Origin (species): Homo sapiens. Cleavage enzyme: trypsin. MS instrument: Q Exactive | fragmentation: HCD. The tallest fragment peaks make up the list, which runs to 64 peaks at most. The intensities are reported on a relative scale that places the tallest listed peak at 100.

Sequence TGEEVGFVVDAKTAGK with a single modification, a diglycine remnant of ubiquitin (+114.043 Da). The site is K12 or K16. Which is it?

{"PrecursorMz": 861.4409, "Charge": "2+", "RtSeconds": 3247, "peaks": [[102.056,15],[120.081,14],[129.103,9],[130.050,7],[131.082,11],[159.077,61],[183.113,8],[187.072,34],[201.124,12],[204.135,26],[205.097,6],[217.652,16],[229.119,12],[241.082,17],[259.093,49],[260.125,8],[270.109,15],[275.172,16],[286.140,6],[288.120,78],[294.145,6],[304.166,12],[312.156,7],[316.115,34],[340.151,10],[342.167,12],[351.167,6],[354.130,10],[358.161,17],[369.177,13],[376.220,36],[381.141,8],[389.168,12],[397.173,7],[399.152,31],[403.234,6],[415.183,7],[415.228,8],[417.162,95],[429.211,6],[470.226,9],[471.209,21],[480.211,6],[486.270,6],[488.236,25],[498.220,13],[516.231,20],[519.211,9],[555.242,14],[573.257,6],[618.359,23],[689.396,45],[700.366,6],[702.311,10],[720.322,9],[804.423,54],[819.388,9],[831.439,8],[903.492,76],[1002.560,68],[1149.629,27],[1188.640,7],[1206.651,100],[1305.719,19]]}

Modified at K12: TGEEVGFVVDAK[GG]TAGK. Putting the modification on K12 matches y2 at 204.135, y3 at 275.172 and y4 at 376.220; putting it on K16 does not.

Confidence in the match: very high, 99%
Peak annotations: y11 at 1206.651; b4 at 417.162; b3 at 288.120; y8 at 903.492; y9 at 1002.560; b2 at 159.077; y7 at 804.423; EE internal at 259.093; y6 at 689.396; y4 at 376.220; GEE internal at 316.115; GE internal at 187.072; b4-H2O at 399.152; y10 at 1149.629; y2 at 204.135; a5 at 488.236; y5 at 618.359; b5 at 516.231; y12 at 1305.719; EEV internal at 358.161; EE-H2O internal at 241.082; y3 at 275.172; imm E at 102.056; b3-H2O at 270.109; b6-H2O at 555.242; imm F at 120.081; b5-H2O at 498.220; VGF internal at 304.166; EV internal at 229.119; EV-CO internal at 201.124; a4 at 389.168; a2 at 131.082; b7-H2O at 702.311; EEV-H2O internal at 340.151; b8 at 819.388; b7 at 720.322; y1-H2O at 129.103; a3 at 260.125; AK[GG]T internal at 415.228; y11-H2O at 1188.640; GEEV internal at 415.183; DAK[GG] internal at 429.211; EVG internal at 286.140; VGFV internal at 403.234; b6 at 573.257; AK[GG]TA internal at 486.270; GF internal at 205.097